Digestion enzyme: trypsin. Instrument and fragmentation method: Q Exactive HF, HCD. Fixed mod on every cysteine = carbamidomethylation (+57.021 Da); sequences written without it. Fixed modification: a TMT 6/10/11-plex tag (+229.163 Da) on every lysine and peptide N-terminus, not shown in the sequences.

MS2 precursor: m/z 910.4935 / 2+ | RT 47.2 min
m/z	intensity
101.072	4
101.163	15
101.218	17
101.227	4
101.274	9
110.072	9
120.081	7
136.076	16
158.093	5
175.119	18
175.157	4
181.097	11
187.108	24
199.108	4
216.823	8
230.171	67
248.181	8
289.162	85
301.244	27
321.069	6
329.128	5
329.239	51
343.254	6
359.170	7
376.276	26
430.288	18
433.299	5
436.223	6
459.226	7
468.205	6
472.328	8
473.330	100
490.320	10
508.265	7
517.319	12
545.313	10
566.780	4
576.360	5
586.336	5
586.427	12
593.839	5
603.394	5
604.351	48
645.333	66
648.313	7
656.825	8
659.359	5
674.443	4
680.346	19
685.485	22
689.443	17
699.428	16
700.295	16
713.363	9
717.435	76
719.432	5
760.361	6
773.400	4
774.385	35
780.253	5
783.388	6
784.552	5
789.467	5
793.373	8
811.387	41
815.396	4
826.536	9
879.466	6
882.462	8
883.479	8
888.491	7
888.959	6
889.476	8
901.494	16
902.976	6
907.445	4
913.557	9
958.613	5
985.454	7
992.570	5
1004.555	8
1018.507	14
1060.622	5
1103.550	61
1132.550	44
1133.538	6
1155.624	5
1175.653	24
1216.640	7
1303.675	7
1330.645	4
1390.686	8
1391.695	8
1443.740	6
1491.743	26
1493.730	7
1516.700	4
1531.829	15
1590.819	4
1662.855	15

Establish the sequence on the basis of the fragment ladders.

The precursor appears at m/z 910.4935 with charge 2+; its neutral mass is 1818.972 Da.

y ions in order from the C-terminus, measured from water plus a proton (19.018):
y1 175.119: +156.101 = R
y ion 289.162: +114.043 = possibly N, or G + G
y ion 645.333: +356.171 = a gap, left open
y ion 760.361: +115.028 = D
y ion 1103.550: +343.189 = a gap, left open
y ion 1216.640: +113.090 = L/I
y ion 1303.675: +87.035 = S
y ion 1491.743: +188.068 = a gap consistent with G + M, or S + T
Remaining mass between the last y ion and MH+: 328.24 = V with the terminal +229.16

The b series goes from the N-terminus, and its starting value is a proton (1.007):
b1 329.239: +328.232 = V with the terminal +229.16
b2 430.288: +101.049 = T
b3 517.319: +87.031 = S
b4 604.351: +87.032 = S
b5 717.435: +113.084 = L/I
b7 913.557: +196.122 = a gap consistent with P + V
b8 1060.622: +147.065 = F
b9 1175.653: +115.031 = D
b ion 1531.829: +356.176 = a gap, left open
Taking water and the last b ion from MH+ leaves 270.14 = a gap consistent with N + R

Sequence with mass gaps: VTSSL[196.122 Da]FD[356.176 Da][114.043 Da]R. I and L are not distinguished.

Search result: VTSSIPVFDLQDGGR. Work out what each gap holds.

Gap 196.122 -> PV (196.121)
Gap 356.176 -> LQD (356.170)
Gap 114.043 -> GG (114.043)
Whole peptide: calculated 1818.968 Da, measured 1818.972.

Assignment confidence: 0.99
What each peak is: 101.072 -> immonium Q, 120.081 -> immonium F, 158.093 -> y1-NH3, 175.119 -> y1, 230.171 -> intact tag, 289.162 -> y3, 301.244 -> a1, 329.239 -> b1, 430.288 -> b2, 459.226 -> internal-PVFD, 517.319 -> b3, 576.360 -> a4, 586.336 -> b4-H2O, 604.351 -> b4, 645.333 -> y6, 689.443 -> a5, 699.428 -> b5-H2O, 717.435 -> b5, 760.361 -> y7, 901.494 -> precursor-H2O++, 913.557 -> b7, 1060.622 -> b8, 1103.550 -> y10, 1175.653 -> b9, 1216.640 -> y11, 1303.675 -> y12, 1390.686 -> y13, 1391.695 -> y13 M+1, 1491.743 -> y14, 1531.829 -> b12